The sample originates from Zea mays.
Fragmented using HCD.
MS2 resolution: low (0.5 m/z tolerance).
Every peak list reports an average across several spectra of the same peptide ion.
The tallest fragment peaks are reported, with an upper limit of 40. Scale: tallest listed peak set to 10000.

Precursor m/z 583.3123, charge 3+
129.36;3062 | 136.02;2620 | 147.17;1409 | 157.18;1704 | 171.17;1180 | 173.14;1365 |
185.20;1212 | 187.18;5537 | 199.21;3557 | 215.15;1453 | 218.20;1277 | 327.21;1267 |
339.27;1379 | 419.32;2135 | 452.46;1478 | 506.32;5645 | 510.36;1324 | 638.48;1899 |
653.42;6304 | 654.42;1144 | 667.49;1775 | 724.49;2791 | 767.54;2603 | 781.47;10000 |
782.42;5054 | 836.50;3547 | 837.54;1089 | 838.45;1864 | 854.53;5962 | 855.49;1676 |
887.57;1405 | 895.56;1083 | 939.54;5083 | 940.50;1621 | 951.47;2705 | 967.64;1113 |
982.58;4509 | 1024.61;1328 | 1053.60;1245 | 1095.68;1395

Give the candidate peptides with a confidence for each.
- KPILGEESLGAFSSNAK | very high

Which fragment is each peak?
147.17,y1
218.20,y2
327.21,y6 2+
339.27,b3
419.32,y4
452.46,b4
506.32,y5
638.48,b6
653.42,y6
654.42,y6 isotope
724.49,y7
767.54,b7
781.47,y8
782.42,y8 isotope
836.50,b8-H2O
837.54,b8-H2O isotope
854.53,b8
855.49,b8 isotope
967.64,b9
1024.61,b10
1095.68,b11